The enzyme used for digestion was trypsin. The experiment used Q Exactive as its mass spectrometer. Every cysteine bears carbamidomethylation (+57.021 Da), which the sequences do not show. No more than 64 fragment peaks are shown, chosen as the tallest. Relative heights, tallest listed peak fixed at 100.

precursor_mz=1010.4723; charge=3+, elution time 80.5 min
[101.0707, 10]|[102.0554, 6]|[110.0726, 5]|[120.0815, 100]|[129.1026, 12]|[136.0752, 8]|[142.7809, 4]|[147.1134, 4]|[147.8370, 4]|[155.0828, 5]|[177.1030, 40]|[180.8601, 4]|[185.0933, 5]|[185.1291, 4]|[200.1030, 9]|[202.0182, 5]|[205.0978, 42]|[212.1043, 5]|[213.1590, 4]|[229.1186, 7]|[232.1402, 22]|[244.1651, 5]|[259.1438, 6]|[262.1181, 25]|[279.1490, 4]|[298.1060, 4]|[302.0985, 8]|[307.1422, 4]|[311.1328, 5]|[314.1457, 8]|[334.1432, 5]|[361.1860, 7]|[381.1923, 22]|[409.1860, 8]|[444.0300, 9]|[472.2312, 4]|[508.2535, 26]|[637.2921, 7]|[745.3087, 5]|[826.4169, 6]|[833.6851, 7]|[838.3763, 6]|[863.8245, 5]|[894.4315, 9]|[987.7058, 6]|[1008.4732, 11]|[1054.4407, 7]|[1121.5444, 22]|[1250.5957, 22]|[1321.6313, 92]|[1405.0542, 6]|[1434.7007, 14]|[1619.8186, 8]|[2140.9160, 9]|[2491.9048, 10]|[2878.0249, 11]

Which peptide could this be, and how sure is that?
GFGFVEMADEGAAQNAIAELNEKEFEGR (99%)

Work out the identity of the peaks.
232.1402 → y(2) +GR
361.1860 → y(3) +E
894.4315 → y(7)
1008.4732 → y(8) +N
1121.5444 → y(9) +L
1250.5957 → y(10) +E
1321.6313 → y(11) +A
1434.7007 → y(12) +I
1619.8186 → y(14) +NA
205.0978 → b(2) +GF
262.1181 → b(3) +G
409.1860 → b(4) +F
508.2535 → b(5) +V
637.2921 → b(6) +E
177.1030 → a(2)
381.1923 → a(4)
185.1291 → internal AI
200.1030 → internal AQ
229.1186 → internal VE
302.0985 → internal DEG
314.1457 → internal AQN
101.0707 → imm(Q)
102.0554 → imm(E)
120.0815 → imm(F)

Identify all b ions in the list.
b2, b3, b4, b5 and b6.

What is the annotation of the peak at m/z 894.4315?
Peak m/z 894.4315 -> y(7): the last 7 residues (EKEFEGR), charge 1+.

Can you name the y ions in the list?
y2, y3, y7, y8, y9, y10, y11, y12 and y14.

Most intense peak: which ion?
m/z 120.0815: imm(F), the immonium ion of phenylalanine.